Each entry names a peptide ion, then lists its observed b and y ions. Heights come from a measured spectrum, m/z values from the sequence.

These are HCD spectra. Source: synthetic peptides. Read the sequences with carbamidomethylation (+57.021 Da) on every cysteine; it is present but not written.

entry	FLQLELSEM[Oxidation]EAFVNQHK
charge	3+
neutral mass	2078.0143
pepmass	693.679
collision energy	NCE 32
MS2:
147.113	25 y1
261.160	70 b2
284.172	43 y2
313.174	4 y5^2
386.709	5 y6^2
389.218	60 b3
412.230	13 y3
422.227	3 y7^2
502.302	7 b4
526.273	82 y4
560.266	25 y9^2
624.788	10 y10^2
625.342	68 y5
631.345	11 b5
668.304	35 y11^2
724.846	32 y12^2
744.429	7 b6
772.410	100 y6
789.367	13 y13^2
843.447	70 y7
845.909	25 y14^2
909.938	6 y15^2
960.504	5 b8
972.490	41 y8
1119.525	21 y9
1248.568	9 y10
1335.600	26 y11
1448.684	9 y12
1577.726	4 y13

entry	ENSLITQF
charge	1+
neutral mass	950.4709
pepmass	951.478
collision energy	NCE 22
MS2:
294.145	11 y2
395.193	69 y3
444.209	29 b4
508.277	35 y4
557.293	78 b5
658.341	51 b6
786.399	100 b7

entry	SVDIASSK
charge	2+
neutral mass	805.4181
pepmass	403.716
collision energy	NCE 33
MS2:
147.113	38 y1
187.108	34 b2
234.145	42 y2
302.135	15 b3
321.177	60 y3
392.214	62 y4
505.298	25 y5
620.325	100 y6
719.393	4 y7

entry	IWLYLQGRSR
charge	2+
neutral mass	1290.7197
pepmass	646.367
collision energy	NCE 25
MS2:
175.119	38 y1
262.151	12 y2
300.171	100 b2
413.255	35 b3
440.243	14 y7^2
475.274	11 y4
496.785	25 y8^2
576.318	14 b4
589.825	34 y9^2
603.332	20 y5
716.416	22 y6
879.480	29 y7
992.564	28 y8
1030.583	16 b8
1117.615	11 b9

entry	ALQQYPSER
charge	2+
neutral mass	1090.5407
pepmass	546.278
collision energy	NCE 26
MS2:
175.119	4 y1
185.128	22 b2
244.627	5 y4^2
313.187	19 b3
326.158	4 y5^2
391.194	6 y3
441.246	11 b4
454.217	24 y7^2
488.246	100 y4
510.759	6 y8^2
604.309	10 b5
651.310	57 y5
779.368	63 y6
907.427	34 y7

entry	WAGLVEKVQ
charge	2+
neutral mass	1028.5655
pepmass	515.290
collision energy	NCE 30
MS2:
147.076	89 y1
246.145	11 y2
258.124	55 b2
301.679	4 y5^2
315.145	46 b3
358.221	5 y6^2
374.240	32 y3
428.229	12 b4
503.282	46 y4
602.351	58 y5
715.435	16 y6
772.456	100 y7
784.435	9 b7
843.493	54 y8

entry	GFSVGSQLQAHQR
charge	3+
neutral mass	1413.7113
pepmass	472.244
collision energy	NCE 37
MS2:
175.119	26 y1
205.097	44 b2
220.622	2 y3^2
292.129	18 b3
303.178	30 y2
376.712	9 y6^2
440.236	51 y3
440.741	7 y7^2
484.257	7 y8^2
511.274	82 y4
512.768	21 y9^2
562.302	7 y10^2
639.332	100 y5
752.416	81 y6
880.475	21 y7
967.507	9 y8
1024.528	54 y9

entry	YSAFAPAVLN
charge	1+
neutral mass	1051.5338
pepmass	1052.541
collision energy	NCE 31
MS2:
133.061	4 y1
246.145	7 y2
251.103	5 b2
322.140	10 b3
345.213	5 y3
469.208	8 b4
513.303	100 y5
540.245	10 b5
584.340	14 y6
637.298	5 b6
708.335	8 b7
807.404	6 b8